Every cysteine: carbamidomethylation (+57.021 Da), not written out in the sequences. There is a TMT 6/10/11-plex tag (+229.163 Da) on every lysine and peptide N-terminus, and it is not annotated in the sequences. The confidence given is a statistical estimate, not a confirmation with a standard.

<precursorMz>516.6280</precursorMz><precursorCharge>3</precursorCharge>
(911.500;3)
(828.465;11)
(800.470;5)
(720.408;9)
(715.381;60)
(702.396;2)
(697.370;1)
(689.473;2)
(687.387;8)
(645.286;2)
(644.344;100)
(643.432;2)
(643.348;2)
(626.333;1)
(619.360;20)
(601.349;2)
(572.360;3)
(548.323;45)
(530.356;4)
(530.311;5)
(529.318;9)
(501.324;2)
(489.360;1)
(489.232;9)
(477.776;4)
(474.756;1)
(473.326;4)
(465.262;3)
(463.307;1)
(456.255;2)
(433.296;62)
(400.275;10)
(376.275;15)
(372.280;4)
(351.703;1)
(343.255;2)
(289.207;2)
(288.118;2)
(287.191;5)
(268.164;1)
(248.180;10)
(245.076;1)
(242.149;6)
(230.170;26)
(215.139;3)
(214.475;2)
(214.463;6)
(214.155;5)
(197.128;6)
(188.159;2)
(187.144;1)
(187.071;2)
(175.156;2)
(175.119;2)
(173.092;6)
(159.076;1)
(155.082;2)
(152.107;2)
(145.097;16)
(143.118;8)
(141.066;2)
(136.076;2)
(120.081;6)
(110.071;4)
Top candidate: GIEDALTADGK, probability 99%
Modifications: only the fixed ones; Chemical formula: C61[13C]8H116N14[15N]2O23; Theoretical neutral mass: 1546.8608 Da; Precursor error: +0.9 ppm; Share of listed intensity explained: 81%; Backbone bonds with an ion: 10 of 10; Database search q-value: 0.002; Observed mass: 1546.862 Da; Order not fixed by the main ion series: none
Identified fragments: 644.344 (b4); 433.296 (y2); 715.381 (b5); 548.323 (y3); 230.170 (tag ion); 619.360 (y4); 145.097 (internal-TA-CO); 376.275 (y1); 828.465 (b6); 400.275 (b2); 720.408 (y5); 529.318 (b3); 687.387 (a5); 173.092 (internal-TA); 197.128 (internal-LT-H2O); 530.311 (y3-H2O); 800.470 (a6); 287.191 (b1); 372.280 (a2); 215.139 (internal-LT); 911.500 (b7-H2O); 702.396 (y5-H2O); 601.349 (y4-H2O); 187.071 (internal-DA); 155.082 (internal-TA-H2O); 501.324 (a3); 288.118 (internal-TAD); 697.370 (b5-H2O); 351.703 (y5-H2O^2); 159.076 (internal-DA-CO); 187.144 (internal-LT-CO); 626.333 (b4-H2O); 245.076 (internal-ED)

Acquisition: Digestion enzyme: trypsin.